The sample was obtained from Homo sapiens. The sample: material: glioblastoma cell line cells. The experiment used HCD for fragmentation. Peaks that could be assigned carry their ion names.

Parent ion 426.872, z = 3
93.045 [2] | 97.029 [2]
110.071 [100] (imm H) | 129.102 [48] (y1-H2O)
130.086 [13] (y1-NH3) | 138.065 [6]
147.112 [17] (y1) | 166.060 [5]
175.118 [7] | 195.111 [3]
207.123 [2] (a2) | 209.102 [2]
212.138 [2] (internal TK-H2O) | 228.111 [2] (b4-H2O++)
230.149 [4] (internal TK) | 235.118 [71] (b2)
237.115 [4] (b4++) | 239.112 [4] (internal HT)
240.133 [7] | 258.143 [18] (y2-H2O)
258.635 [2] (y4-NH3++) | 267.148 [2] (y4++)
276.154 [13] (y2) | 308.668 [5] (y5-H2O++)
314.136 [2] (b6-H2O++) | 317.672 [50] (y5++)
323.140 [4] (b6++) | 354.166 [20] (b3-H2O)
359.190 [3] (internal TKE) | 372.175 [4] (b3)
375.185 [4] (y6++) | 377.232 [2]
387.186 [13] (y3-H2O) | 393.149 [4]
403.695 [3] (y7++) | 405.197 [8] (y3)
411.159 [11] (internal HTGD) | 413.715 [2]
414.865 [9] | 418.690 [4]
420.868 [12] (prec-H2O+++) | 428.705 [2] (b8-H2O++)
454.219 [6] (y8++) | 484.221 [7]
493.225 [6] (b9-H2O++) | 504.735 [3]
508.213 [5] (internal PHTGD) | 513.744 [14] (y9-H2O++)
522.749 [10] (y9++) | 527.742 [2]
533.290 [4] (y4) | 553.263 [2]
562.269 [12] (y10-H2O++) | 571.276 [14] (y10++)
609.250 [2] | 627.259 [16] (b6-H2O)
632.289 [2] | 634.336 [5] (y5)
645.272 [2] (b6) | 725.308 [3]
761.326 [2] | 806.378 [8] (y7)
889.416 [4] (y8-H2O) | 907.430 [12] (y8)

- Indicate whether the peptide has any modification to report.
  Modifications to report: none.

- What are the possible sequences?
  #1 HPHTGDTKEEK - 99%

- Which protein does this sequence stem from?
  Death-associated protein 1 (DAP, P51397), residues 30 to 40.

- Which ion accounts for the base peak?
  m/z 110.071 is imm H: the immonium ion of histidine.

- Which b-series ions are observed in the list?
  b2, b3, b4 and b6.